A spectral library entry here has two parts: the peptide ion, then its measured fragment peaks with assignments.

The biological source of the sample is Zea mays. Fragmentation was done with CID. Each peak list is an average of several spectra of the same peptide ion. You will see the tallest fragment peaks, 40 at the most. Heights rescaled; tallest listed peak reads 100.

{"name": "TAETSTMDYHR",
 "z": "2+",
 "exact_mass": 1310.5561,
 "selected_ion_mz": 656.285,
 "ms2": [[237.114, 17.2], [375.161, 33.0], [383.156, 19.9], [475.232, 50.3, "y3"], [476.287, 17.2], [493.258, 15.0], [494.305, 46.7], [515.267, 33.0], [523.781, 18.3], [524.281, 41.6], [526.737, 13.5], [561.232, 35.8, "y9-H2O++"], [565.802, 23.4], [570.230, 50.5, "y9++"], [574.302, 45.4], [590.263, 30.8, "y4"], [591.262, 37.3, "b6"], [592.298, 14.7], [631.361, 28.7], [638.321, 22.3], [646.836, 29.7], [647.326, 20.6], [647.768, 31.4, "precursor-NH3++"], [647.817, 21.1], [648.836, 13.1], [659.314, 15.7], [718.385, 17.0], [719.400, 21.5], [721.299, 68.5, "y5"], [723.303, 14.8], [805.422, 100.0], [817.372, 13.1], [822.342, 84.9, "y6"], [891.360, 20.8, "y7-H2O"], [909.370, 57.6, "y7"], [918.508, 59.5], [1010.424, 44.5, "y8"], [1028.537, 15.9], [1046.551, 27.4], [1139.458, 66.2, "y9"]]}
Certainty: 0.99

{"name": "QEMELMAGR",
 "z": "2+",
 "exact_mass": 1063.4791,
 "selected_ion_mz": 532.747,
 "ms2": [[212.098, 4.7], [230.109, 6.1, "a2"], [232.135, 3.7, "y2"], [240.094, 6.5, "b2-H2O"], [241.076, 3.5, "b2-NH3"], [258.102, 4.9, "b2"], [286.145, 3.8, "y3-NH3"], [303.171, 20.6, "y3"], [371.128, 3.1, "b3-H2O"], [372.117, 18.0, "b3-NH3"], [389.141, 4.6, "b3"], [404.189, 2.8, "y7++"], [417.184, 3.0, "y4-NH3"], [434.210, 60.0, "y4"], [473.162, 5.5], [483.143, 3.3], [500.172, 8.7, "b4-H2O"], [501.156, 24.1, "b4-NH3"], [514.728, 6.1], [523.733, 100.0, "precursor-H2O++"], [530.267, 3.2, "y5-NH3"], [537.293, 3.5], [547.292, 79.1, "y5"], [605.280, 4.9], [613.258, 6.6, "b5-H2O"], [614.239, 7.9, "b5-NH3"], [615.252, 4.9, "b5-NH3 M+1"], [652.319, 6.1], [658.323, 16.3, "y6-H2O"], [676.334, 74.7, "y6"], [718.362, 9.2], [744.295, 4.0, "b6-H2O"], [745.287, 2.6, "b6-H2O M+1"], [767.345, 18.0], [789.365, 4.0, "y7-H2O"], [790.358, 3.3, "y7-H2O M+1"], [807.375, 84.4, "y7"], [817.435, 3.1], [880.428, 10.9], [936.415, 24.1, "y8"]]}
Certainty: 0.99

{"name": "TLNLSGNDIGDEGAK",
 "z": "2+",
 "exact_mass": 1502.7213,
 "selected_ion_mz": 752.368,
 "ms2": [[187.139, 8.2, "a2"], [329.174, 46.8, "b3"], [373.158, 7.7], [415.268, 11.8], [442.256, 9.4, "b4"], [519.234, 10.4, "y5"], [523.214, 8.6, "y11-NH3++"], [529.296, 12.3, "b5"], [559.131, 8.6], [575.305, 20.1], [576.257, 27.2, "y6"], [636.291, 12.0, "y13-H2O++"], [645.299, 31.4, "y13++"], [653.805, 13.8], [660.794, 12.3], [688.391, 18.4], [689.334, 15.9, "y7"], [700.359, 27.5, "b7"], [701.839, 14.0, "y14++"], [735.828, 11.1], [738.297, 9.6], [743.360, 11.5, "precursor-H2O++"], [743.841, 22.1, "precursor-NH3++"], [744.327, 9.3], [745.344, 12.3], [802.466, 8.3], [804.360, 18.9, "y8"], [815.378, 7.4, "b8"], [837.362, 11.0], [918.406, 20.4, "y9"], [928.468, 9.2, "b9"], [959.427, 9.5], [975.425, 67.9, "y10"], [977.438, 21.6], [1009.444, 9.5], [1046.542, 7.1], [1062.456, 100.0, "y11"], [1175.541, 18.2, "y12"], [1289.582, 10.9, "y13"], [1290.586, 23.2]]}
Certainty: 0.99